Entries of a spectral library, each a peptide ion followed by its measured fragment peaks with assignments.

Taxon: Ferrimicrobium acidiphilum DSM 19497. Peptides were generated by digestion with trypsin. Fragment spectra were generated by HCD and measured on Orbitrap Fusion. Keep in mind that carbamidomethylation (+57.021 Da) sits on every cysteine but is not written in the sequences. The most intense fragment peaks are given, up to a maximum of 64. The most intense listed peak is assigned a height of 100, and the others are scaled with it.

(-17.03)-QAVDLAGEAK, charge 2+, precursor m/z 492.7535
1) 97.455: 3
2) 97.614: 3
3) 113.260: 3
4) 116.071: 3
5) 120.994: 4
6) 129.102: 7 y1-H2O
7) 173.384: 10
8) 173.402: 22
9) 185.165: 7
10) 185.938: 5
11) 193.879: 5
12) 201.123: 6 y2-NH3
13) 215.103: 17 internal VD
14) 218.150: 28 y2
15) 243.484: 5
16) 254.150: 17 a3
17) 282.146: 23 b3
18) 351.165: 12
19) 397.173: 64 b4
20) 404.215: 59 y4
21) 475.253: 100 y5
22) 482.266: 9 a5
23) 503.552: 6
24) 510.259: 17 b5
25) 588.338: 55 y6
26) 685.356: 7 y7-H2O
27) 703.365: 97 y7
28) 772.366: 18
Reliability: secure

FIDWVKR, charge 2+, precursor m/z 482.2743
1) 101.735: 8
2) 110.071: 15
3) 115.698: 9
4) 120.081: 39 immonium F
5) 149.742: 10
6) 158.530: 9
7) 167.502: 10
8) 173.382: 27
9) 173.401: 98
10) 175.119: 13 y1
11) 183.883: 11
12) 223.155: 20
13) 233.166: 44 a2
14) 251.151: 25
15) 408.744: 12 y6^2
16) 588.363: 28 y4
17) 594.733: 12
18) 614.395: 16
19) 703.391: 100 y5
20) 713.466: 46
21) 826.551: 25
Reliability: probable